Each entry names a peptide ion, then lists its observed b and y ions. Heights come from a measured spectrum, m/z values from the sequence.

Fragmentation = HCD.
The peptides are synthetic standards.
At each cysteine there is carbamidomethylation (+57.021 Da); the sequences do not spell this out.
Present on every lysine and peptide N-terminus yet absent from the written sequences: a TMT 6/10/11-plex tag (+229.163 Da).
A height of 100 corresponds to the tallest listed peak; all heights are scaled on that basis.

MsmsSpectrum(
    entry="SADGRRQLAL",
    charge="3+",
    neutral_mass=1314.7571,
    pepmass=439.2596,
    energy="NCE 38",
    ions=[(132.102, 16, "y1"), (203.139, 9, "y2"), (317.202, 7, "b1"), (358.698, 2, "b5++"), (388.239, 13, "b2"), (407.256, 100, "y7++"), (436.749, 12, "b6++"), (464.770, 2, "y8++"), (500.288, 3, "y9++"), (500.778, 2, "b7++"), (503.266, 87, "b3"), (557.320, 2, "b8++"), (560.288, 2, "b4"), (600.383, 3, "y5")]
)

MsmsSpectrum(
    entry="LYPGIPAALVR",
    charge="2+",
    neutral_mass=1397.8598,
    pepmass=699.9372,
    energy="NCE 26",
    ions=[(274.187, 1, "y2"), (343.254, 61, "b1"), (370.245, 2, "y7++"), (506.318, 94, "b2"), (528.814, 5, "y10++"), (603.370, 1, "b3"), (626.398, 16, "y6"), (660.392, 3, "b4"), (773.476, 28, "b5"), (796.504, 4, "y8"), (893.557, 100, "y9"), (941.566, 3, "b7"), (1012.603, 8, "b8"), (1056.620, 50, "y10"), (1125.687, 8, "b9"), (1224.755, 11, "b10")]
)

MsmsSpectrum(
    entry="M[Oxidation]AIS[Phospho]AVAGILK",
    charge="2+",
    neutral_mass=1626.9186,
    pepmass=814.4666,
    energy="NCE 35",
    ions=[(376.276, 100, "y1"), (377.206, 40, "b1"), (415.289, 5, "y6++"), (448.243, 23, "b2"), (489.360, 66, "y2"), (561.327, 25, "b3"), (602.444, 12, "y3"), (659.465, 52, "y4"), (730.502, 77, "y5"), (829.571, 25, "y6"), (898.431, 4, "b6"), (900.608, 32, "y7"), (1067.606, 6, "y8"), (1251.728, 3, "y10")]
)

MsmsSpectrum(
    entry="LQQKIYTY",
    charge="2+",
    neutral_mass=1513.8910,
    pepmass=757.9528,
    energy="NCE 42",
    ions=[(182.081, 3, "y1"), (283.129, 8, "y2"), (343.254, 81, "b1"), (471.313, 79, "b2"), (478.818, 100, "b4++"), (535.360, 41, "b5++"), (599.371, 70, "b3"), (616.892, 22, "b6++"), (667.416, 6, "b7++"), (916.534, 21, "y5"), (956.629, 11, "b4"), (1044.593, 13, "y6"), (1172.651, 12, "y7")]
)

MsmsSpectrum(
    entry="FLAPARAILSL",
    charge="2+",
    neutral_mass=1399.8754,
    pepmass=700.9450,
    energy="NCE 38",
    ions=[(219.134, 29, "y2"), (377.239, 100, "b1"), (443.279, 43, "b6++"), (456.287, 7, "y9++"), (478.798, 14, "b7++"), (490.323, 64, "b2"), (535.340, 36, "b8++"), (561.360, 100, "b3"), (591.882, 36, "b9++"), (635.398, 36, "b10++"), (729.450, 14, "b5"), (840.530, 50, "y8"), (911.567, 64, "y9"), (1024.651, 57, "y10")]
)

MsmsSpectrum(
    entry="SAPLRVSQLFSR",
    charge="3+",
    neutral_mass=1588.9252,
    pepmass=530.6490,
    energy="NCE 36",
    ions=[(175.119, 70, "y1"), (262.151, 12, "y2"), (317.202, 12, "b1"), (377.742, 46, "b5++"), (388.239, 100, "b2"), (409.219, 22, "y3"), (427.276, 3, "b6++"), (470.793, 9, "b7++"), (485.292, 6, "b3"), (496.785, 4, "y8++"), (522.303, 30, "y4"), (534.822, 65, "b8++"), (553.327, 2, "y9++"), (591.364, 69, "b9++"), (598.376, 27, "b4"), (601.854, 16, "y10++"), (637.372, 16, "y11++"), (650.362, 21, "y5"), (664.898, 45, "b10++"), (708.414, 46, "b11++"), (737.394, 67, "y6"), (836.462, 51, "y7"), (1068.636, 3, "b8"), (1181.720, 2, "b9")]
)

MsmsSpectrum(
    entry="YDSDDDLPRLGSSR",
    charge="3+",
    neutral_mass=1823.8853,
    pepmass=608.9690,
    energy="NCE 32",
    ions=[(175.119, 4, "y1"), (386.725, 9, "y7++"), (443.267, 100, "y8++"), (500.780, 43, "y9++"), (508.260, 9, "b2"), (558.294, 22, "y10++"), (659.323, 13, "y12++"), (710.319, 13, "b4"), (825.346, 22, "b5"), (825.894, 4, "b13++"), (940.373, 48, "b6"), (1053.457, 4, "b7")]
)

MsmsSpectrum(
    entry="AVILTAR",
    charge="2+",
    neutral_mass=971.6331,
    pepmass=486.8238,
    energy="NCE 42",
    ions=[(175.119, 100, "y1"), (246.156, 15, "y2"), (301.207, 36, "b1"), (347.204, 8, "y3"), (400.276, 66, "b2"), (460.288, 10, "y4"), (513.360, 77, "b3"), (573.372, 8, "y5"), (626.444, 32, "b4"), (672.440, 13, "y6"), (727.492, 12, "b5")]
)

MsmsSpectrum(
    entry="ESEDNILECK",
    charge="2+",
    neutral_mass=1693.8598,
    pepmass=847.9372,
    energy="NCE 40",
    ions=[(359.213, 73, "b1"), (376.276, 77, "y1"), (446.245, 26, "b2"), (536.306, 50, "y2"), (575.287, 20, "b3"), (665.349, 34, "y3"), (690.314, 100, "b4"), (778.433, 33, "y4"), (804.357, 97, "b5"), (891.517, 7, "y5"), (917.441, 31, "b6"), (1005.560, 15, "y6"), (1030.525, 15, "b7"), (1120.587, 4, "y7"), (1159.568, 11, "b8"), (1336.662, 5, "y9")]
)

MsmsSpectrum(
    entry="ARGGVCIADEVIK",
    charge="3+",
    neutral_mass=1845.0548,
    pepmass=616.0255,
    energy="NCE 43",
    ions=[(229.158, 4, "b2++"), (257.669, 2, "b3++"), (286.179, 5, "b4++"), (301.207, 4, "b1"), (335.714, 8, "b5++"), (376.276, 95, "y1"), (415.729, 67, "b6++"), (457.308, 4, "b2"), (472.271, 18, "b7++"), (489.360, 72, "y2"), (507.789, 19, "b8++"), (514.330, 1, "b3"), (565.303, 100, "b9++"), (571.351, 3, "b4"), (588.428, 22, "y3"), (629.824, 30, "b10++"), (670.420, 5, "b5"), (679.358, 4, "b11++"), (717.471, 14, "y4"), (830.450, 9, "b6"), (832.498, 11, "y5"), (903.535, 8, "y6"), (943.534, 3, "b7"), (1014.572, 2, "b8"), (1129.599, 15, "b9"), (1258.641, 6, "b10"), (1357.710, 1, "b11")]
)

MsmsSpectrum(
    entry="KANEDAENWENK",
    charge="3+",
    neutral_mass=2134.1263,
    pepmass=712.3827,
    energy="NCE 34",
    ions=[(294.218, 3, "b1++"), (329.736, 4, "b2++"), (376.276, 17, "y1"), (386.758, 6, "b3++"), (403.224, 2, "y4++"), (451.279, 11, "b4++"), (490.319, 40, "y2"), (508.792, 100, "b5++"), (544.311, 23, "b6++"), (587.428, 3, "b1"), (608.832, 49, "b7++"), (619.361, 40, "y3"), (658.465, 1, "b2"), (665.854, 61, "b8++"), (758.893, 12, "b9++"), (772.508, 1, "b3"), (805.441, 17, "y4"), (823.415, 12, "b10++"), (880.436, 4, "b11++"), (901.551, 1, "b4"), (919.484, 10, "y5"), (1016.578, 5, "b5"), (1048.526, 3, "y6"), (1087.615, 2, "b6"), (1119.563, 7, "y7"), (1216.657, 4, "b7"), (1234.590, 2, "y8"), (1330.700, 3, "b8")]
)